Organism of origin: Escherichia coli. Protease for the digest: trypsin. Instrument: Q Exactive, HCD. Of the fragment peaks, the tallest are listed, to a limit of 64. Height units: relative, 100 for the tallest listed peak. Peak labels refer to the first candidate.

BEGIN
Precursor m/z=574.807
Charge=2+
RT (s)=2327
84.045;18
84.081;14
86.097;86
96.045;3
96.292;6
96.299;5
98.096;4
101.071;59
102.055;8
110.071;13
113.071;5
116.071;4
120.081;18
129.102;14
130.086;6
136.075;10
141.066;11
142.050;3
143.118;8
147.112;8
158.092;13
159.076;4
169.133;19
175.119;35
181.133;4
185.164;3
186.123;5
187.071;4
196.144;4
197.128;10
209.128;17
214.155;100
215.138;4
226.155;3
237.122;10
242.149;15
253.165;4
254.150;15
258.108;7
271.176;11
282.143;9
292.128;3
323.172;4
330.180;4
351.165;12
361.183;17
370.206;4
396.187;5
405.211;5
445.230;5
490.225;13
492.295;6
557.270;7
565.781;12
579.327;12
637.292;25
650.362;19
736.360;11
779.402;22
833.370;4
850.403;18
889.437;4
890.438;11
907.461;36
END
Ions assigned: y1 +R at 175.119, y4 +GFI at 492.295, y5 +S at 579.327, y6 +A at 650.362, y7 +E at 779.402, y8 +Q at 907.461, b2 +[+57.0215]-AL at 242.149, b3 +Q at 370.206, y1-17 at 158.092, y2-17 at 271.176, y8-17 at 890.438, y8-18(2+) at 445.230, a1 at 101.071, a2 at 214.155, AS-18 internal at 141.066, AS internal at 159.076, QE internal at 258.108, SGF internal at 292.128, SGFI internal at 405.211, imm. E-18 at 84.045, imm. L/I at 86.097, imm. E at 102.055, imm. F at 120.081
First choice: [+57.0215]-ALQEASGFIR, moderate